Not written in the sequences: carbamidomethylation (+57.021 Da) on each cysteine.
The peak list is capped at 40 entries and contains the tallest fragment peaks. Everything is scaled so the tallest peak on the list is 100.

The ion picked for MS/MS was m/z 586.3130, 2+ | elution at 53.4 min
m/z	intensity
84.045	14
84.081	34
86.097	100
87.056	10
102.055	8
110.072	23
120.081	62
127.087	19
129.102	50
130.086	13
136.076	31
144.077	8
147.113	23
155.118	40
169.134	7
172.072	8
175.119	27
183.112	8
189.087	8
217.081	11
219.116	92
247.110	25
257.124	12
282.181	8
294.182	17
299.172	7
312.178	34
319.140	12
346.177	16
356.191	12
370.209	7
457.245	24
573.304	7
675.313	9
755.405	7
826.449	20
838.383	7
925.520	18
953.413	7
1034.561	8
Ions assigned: 147.11: y1, 294.18: y2, 457.25: y3, 755.41: y6, 826.45: y7, 925.52: y8, 247.11: b2, 346.18: b3, 129.10: y1-H2O, 130.09: y1-NH3, 183.11: b2-CH4SO, 282.18: b3-CH4SO, 219.12: a2, 257.12: int ANA, 299.17: int NAI, 356.19: int VANA, 370.21: int ANAI, 84.08: Imm-K-NH3, 86.10: Imm-L/I, 87.06: Imm-N, 120.08: Imm-F, 136.08: Imm-Y
Proposed sequence: M[Oxidation]VVANAIYFK
Confidence: firm
Lower-ranked matches: n/a
Theoretical neutral mass: 1170.6107 Da; Mass error: +0.6 ppm; Intensity explained: 70%; Bond coverage: 6 of 9; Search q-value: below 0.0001; Measured neutral mass: 1170.611 Da

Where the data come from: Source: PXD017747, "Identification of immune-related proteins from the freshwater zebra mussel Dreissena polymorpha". In terms of species, the sample is from Dreissena polymorpha. Digestion protease: trypsin. Analysis was carried out on Q Exactive HF.